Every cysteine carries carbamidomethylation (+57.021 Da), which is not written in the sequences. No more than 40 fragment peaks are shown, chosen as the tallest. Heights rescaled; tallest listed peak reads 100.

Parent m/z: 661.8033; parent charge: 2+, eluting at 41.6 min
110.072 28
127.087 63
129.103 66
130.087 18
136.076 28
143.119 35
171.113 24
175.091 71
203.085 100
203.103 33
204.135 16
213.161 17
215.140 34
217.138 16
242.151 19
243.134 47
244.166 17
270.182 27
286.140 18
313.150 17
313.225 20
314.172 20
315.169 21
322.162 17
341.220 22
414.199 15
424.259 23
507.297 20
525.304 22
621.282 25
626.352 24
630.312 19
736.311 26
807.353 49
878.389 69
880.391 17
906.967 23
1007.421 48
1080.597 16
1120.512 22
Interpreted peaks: 204.135 [y2 +GK], 621.282 [y6], 736.311 [y7 +D], 807.353 [y8 +A], 878.389 [y9 +A], 1007.421 [y10 +E], 1120.512 [y11 +I], 203.085 [b2 +AM], 129.103 [y1-H2O], 130.087 [y1-NH3], 175.091 [a2], 314.172 [int(IEA)]
Best candidate: AMIEAADTNSDGK (secure, 99%)
PTMs: none; Chemical formula: C52H87N15O23S; Monoisotopic mass: 1321.5820 Da; Precursor error: +7.6 ppm; Explained intensity: 44%; Bonds covered: 7 of 12; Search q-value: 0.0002; From protein: EF-hand domain-containing protein (NEMVEDRAFT_v1g161862, A7RRE8); Observed mass: 1321.592 Da

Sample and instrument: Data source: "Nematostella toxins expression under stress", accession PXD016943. The sample was obtained from Nematostella vectensis. Recorded for this sample: material: whole polyps (3 females pooled); strain: North Carolina population; treatment: control (20 °C, normal conditions). Digested with trypsin. The mass spectrometer used was Q Exactive, with HCD as the fragmentation method.